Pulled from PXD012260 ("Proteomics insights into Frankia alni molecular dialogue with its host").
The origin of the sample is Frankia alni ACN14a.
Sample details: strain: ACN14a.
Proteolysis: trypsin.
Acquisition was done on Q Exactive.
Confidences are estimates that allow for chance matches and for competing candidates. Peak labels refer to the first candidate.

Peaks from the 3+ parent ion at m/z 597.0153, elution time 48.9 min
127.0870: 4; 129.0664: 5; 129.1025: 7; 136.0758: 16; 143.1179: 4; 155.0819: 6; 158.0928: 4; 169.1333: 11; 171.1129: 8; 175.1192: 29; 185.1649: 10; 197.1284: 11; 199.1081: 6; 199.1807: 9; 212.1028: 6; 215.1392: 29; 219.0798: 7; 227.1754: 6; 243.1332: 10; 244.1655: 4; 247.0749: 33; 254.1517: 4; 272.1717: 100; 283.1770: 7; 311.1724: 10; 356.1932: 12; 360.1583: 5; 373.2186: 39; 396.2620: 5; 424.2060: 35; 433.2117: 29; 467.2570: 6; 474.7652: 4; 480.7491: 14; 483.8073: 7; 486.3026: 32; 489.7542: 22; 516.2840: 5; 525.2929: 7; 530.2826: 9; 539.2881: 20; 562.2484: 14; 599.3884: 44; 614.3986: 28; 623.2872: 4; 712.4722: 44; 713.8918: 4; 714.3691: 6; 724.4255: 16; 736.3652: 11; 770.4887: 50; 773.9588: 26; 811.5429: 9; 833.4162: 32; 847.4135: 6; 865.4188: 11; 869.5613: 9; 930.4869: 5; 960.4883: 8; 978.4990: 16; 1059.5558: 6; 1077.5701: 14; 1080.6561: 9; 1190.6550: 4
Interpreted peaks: 175.1192: y1 +R | 373.2186: y3 +PT | 486.3026: y4 +L | 599.3884: y5 +L | 712.4722: y6 +L | 811.5429: y7 +V | 724.4255: y12++ | 773.9588: y13++ +V | 243.1332: b2 +EI | 865.4188: b7 | 433.2117: b7++ | 978.4990: b8 +L | 489.7542: b8++ | 1077.5701: b9 +V | 539.2881: b9++ | 1190.6550: b10 +L | 158.0928: y1-NH3 | 356.1932: y3-NH3 | 847.4135: b7-H2O | 424.2060: b7-H2O++ | 960.4883: b8-H2O | 480.7491: b8-H2O++ | 1059.5558: b9-H2O | 530.2826: b9-H2O++ | 215.1392: a2 | 171.1129: internal PT-CO | 199.1081: internal PT | 199.1807: internal LL-CO | 227.1754: internal LL
Candidates:
* EIVHRDDLVLLLPTR | confident
Mods: none; Error: -0.9 ppm; Protein match: Glutamate 5-kinase (proB, Q0RPF5); Organism: Frankia alni; Precursor neutral mass: 1788.024 Da; Order not shown by the fragments: E1-I2, H4-D7, P13-T14